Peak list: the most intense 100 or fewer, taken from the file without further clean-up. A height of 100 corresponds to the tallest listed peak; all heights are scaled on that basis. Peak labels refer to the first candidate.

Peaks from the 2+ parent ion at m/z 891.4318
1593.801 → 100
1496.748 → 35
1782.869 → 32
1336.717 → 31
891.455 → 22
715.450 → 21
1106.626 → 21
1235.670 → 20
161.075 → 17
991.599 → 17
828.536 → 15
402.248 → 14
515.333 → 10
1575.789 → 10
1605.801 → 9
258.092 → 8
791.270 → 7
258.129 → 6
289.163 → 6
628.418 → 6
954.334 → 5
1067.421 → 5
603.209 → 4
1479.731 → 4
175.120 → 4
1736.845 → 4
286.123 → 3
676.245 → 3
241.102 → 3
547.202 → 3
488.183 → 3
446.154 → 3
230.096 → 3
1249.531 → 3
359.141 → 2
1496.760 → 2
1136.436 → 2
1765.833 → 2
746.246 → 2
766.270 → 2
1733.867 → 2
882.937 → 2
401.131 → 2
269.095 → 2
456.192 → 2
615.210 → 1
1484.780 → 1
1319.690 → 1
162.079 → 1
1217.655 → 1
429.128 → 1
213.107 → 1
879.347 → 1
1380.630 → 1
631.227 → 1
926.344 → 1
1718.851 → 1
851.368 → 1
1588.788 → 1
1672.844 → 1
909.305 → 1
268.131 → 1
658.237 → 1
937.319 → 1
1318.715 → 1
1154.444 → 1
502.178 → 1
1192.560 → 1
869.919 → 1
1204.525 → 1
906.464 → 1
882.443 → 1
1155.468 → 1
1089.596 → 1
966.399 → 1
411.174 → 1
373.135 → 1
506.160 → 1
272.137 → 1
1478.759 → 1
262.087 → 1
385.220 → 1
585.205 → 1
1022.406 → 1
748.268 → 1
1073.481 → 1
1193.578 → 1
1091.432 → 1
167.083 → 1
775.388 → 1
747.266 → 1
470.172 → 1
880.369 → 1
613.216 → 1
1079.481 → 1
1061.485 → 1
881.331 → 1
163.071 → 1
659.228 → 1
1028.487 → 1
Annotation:
175.120: y1
289.163: y2
402.248: y3
515.333: y4
628.418: y5
715.450: y6
828.536: y7
991.599: y8
1106.626: y9
1235.670: y10
1336.717: y11
1496.748: y12
1593.801: y13
286.123: b2
446.154: b3
547.202: b4
676.245: b5
791.270: b6
954.334: b7
1067.421: b8
1380.630: b11
272.137: y2-NH3
385.220: y3-NH3
1089.596: y9-NH3
1217.655: y10-H2O
1318.715: y11-H2O
1319.690: y11-NH3
1479.731: y12-NH3
1575.789: y13-H2O
658.237: b5-H2O
1136.436: b9-H2O
1249.531: b10-H2O
161.075: a1
258.129: a2
926.344: a7
230.096: internal-PC(+57.02)-CO
258.092: internal-PC(+57.02)
262.087: internal-C(+57.02)T
359.141: internal-PC(+57.02)T
488.183: internal-PC(+57.02)TE
506.160: internal-C(+57.02)TED
603.209: internal-PC(+57.02)TED
766.270: internal-PC(+57.02)TEDY
162.079: a1 iso1
ID: (+57.02)-MPC(+57.02)TEDYLSLILNR
P(correct): 80%
Also possible: M(+57.02)PC(+57.02)TEDYLSLILNR 10%
Too few site-determining ions to place the modification firmly.
Protein match: Albumin (ALB, P02769)
Protein positions: 469-482
Measured neutral mass: 1780.849 Da

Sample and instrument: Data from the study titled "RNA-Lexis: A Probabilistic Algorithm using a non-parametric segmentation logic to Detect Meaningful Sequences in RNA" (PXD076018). This sample is of Homo sapiens origin. Peptides were generated by digestion with trypsin. Recorded on Orbitrap Exploris 480. Multiply charged fragments may be listed at their singly charged m/z, since the data were charge-deconvoluted.